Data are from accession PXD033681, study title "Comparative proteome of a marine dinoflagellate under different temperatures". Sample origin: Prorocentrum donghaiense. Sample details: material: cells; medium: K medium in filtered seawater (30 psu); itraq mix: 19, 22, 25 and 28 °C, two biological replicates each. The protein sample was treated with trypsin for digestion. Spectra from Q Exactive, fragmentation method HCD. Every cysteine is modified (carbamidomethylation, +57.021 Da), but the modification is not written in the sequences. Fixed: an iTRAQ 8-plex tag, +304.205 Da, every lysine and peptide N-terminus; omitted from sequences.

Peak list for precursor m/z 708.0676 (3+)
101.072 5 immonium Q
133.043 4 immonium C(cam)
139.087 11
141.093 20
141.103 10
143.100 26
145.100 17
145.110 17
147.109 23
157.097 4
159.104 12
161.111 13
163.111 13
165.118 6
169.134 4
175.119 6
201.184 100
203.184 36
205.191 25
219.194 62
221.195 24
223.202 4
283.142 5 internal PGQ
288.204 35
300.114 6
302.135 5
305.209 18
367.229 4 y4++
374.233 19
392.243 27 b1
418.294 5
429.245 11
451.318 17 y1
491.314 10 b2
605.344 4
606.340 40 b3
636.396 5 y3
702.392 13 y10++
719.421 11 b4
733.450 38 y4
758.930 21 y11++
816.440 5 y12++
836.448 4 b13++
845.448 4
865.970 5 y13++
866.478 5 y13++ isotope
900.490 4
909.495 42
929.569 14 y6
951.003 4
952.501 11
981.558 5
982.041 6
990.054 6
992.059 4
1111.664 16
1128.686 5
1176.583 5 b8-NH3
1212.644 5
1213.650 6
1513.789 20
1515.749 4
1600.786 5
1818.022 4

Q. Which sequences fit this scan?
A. SVDISACRPVPGQK
Certainty: 0.99